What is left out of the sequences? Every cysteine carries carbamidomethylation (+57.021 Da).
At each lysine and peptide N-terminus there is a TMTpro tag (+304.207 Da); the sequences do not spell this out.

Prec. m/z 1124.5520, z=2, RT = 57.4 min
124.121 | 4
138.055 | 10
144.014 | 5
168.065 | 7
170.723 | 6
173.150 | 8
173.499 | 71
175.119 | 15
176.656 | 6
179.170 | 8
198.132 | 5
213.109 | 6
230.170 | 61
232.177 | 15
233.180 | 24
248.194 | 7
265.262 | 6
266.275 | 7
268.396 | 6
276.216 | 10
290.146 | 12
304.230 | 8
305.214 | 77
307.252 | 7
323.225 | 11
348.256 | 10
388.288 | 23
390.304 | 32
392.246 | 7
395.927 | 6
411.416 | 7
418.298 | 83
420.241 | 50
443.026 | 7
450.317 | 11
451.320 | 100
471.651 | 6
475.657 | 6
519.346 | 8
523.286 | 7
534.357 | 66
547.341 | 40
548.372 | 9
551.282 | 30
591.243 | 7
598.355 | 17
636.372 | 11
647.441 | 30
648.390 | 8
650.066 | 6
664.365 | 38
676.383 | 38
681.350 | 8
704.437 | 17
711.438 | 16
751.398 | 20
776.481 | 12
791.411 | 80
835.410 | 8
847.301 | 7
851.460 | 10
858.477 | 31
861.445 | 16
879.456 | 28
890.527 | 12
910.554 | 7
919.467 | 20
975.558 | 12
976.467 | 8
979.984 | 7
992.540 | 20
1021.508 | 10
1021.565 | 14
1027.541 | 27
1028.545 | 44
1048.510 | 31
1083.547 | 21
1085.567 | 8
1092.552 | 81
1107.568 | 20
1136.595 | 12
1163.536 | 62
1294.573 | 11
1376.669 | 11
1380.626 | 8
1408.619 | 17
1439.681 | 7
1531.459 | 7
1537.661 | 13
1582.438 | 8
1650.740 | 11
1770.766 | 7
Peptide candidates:
- LEEDQEDMNELM(ox)K (0.99)
PTMs: oxidation on M12
Formula: C81[13C]14H156N18[15N]4O35S2
Mass error: -0.1 ppm
Share of listed intensity explained: 50%
Bonds covered: 12 of 12
Source protein: Unconventional myosin-XVIIIa (Myo18a, D3ZFD0)
Species: Rattus norvegicus
Measured neutral mass: 2247.089 Da
Order taken from the database: none
Interpreted peaks:
m/z 451.320: y1
m/z 598.355: y2
m/z 711.438: y3
m/z 1085.567: y6
m/z 418.298: b1
m/z 547.341: b2
m/z 676.383: b3
m/z 791.411: b4
m/z 919.467: b5
m/z 1048.510: b6
m/z 1163.536: b7
m/z 1294.573: b8
m/z 1408.619: b9
m/z 1537.661: b10
m/z 1650.740: b11
m/z 534.357: y2-CH4SO
m/z 647.441: y3-CH4SO
m/z 776.481: y4-CH4SO
m/z 890.527: y5-CH4SO
m/z 1021.565: y6-CH4SO
m/z 1136.595: y7-CH4SO
m/z 1439.681: y9-H2O
m/z 390.304: a1
m/z 519.346: a2
m/z 648.390: a3
m/z 1380.626: a9
m/z 1092.552: precursor-CH4SO++
m/z 305.214: intact tag

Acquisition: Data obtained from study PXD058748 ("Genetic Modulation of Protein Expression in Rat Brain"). In terms of species, the sample is from Rattus norvegicus. Recorded for this sample: material: whole brain. Proteolysis was carried out with trypsin. Setup: Orbitrap Fusion, HCD.